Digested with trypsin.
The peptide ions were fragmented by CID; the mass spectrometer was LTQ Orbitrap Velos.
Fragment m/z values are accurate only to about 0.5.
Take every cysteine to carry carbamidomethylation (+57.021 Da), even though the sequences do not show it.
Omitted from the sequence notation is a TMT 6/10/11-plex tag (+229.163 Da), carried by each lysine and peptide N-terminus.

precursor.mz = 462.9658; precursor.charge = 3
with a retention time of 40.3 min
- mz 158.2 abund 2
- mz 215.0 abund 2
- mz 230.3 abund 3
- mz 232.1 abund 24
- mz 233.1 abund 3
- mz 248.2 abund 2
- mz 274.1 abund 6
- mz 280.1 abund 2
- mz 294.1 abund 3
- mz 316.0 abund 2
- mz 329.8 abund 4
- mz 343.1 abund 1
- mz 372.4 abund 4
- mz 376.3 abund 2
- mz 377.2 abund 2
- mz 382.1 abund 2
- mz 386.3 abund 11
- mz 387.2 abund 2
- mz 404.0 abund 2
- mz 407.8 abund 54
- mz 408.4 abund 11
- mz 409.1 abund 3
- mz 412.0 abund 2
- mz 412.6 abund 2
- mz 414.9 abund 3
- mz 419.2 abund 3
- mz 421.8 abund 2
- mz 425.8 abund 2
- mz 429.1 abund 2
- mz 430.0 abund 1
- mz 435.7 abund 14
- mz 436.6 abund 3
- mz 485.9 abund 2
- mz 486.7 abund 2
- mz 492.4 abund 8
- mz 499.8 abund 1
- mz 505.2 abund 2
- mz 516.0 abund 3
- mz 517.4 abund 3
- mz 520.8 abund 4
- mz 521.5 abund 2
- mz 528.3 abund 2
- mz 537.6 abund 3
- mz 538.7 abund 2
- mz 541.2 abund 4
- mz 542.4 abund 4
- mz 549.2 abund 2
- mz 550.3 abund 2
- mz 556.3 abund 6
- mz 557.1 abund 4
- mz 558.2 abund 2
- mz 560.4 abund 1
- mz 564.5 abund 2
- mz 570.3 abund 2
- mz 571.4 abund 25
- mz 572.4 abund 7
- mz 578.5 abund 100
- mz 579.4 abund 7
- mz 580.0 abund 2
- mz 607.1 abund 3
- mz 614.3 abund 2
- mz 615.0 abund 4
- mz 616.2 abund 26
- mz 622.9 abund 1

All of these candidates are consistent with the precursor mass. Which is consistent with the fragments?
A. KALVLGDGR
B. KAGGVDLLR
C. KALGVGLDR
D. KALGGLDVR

Chosen: A (KALVLGDGR). The b and y ion matches total 12 for A, 8 for B, 10 for C and 10 for D.

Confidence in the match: 99%
Fragment assignments: y2 at 232.1, b3(2+) at 386.3, b4(2+) at 435.7, y5 at 517.4, b7(2+) at 578.5, y6 at 616.2